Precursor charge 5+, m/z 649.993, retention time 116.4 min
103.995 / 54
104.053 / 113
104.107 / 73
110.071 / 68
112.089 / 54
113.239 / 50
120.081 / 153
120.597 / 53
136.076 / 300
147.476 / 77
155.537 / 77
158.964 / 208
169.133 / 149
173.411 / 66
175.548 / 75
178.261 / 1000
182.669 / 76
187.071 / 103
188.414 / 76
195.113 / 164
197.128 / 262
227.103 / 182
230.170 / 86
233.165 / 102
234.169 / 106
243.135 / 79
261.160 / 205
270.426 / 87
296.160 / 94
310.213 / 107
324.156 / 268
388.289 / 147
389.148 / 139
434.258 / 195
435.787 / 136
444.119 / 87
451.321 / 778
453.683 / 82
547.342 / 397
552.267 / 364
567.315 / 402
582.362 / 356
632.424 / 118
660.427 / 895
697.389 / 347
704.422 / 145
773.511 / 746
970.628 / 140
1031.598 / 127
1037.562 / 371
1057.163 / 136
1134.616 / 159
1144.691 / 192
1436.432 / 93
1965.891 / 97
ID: [TMTpro]-ELLLPVLIK[TMTpro]DQLEPPEIDMK[TMTpro], probability 0.90
Explained intensity: 47%; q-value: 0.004; Protein: Titin (Ttn, A2ASS6); Measured neutral mass: 3244.929 Da
Peaks accounted for:
451.32	y(1)
582.36	y(2)
697.39	y(3)
567.32	y(7)²⁺
434.26	b(1)
547.34	b(2)
660.43	b(3)
773.51	b(4)
1057.16	b(13)²⁺
310.21	internal LPV
324.16	internal EPP
552.27	internal PPEID
970.63	internal PVLIK[TMTpro]D
104.05	M immonium

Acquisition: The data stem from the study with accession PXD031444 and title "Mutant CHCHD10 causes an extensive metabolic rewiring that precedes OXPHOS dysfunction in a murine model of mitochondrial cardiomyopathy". The biological material was derived from Mus musculus. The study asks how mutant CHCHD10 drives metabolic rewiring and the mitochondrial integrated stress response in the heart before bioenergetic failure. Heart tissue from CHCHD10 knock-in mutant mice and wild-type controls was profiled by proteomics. The sample: material: heart. Protease used: trypsin. The peptide ions were fragmented by HCD; the mass spectrometer was Orbitrap Fusion Lumos.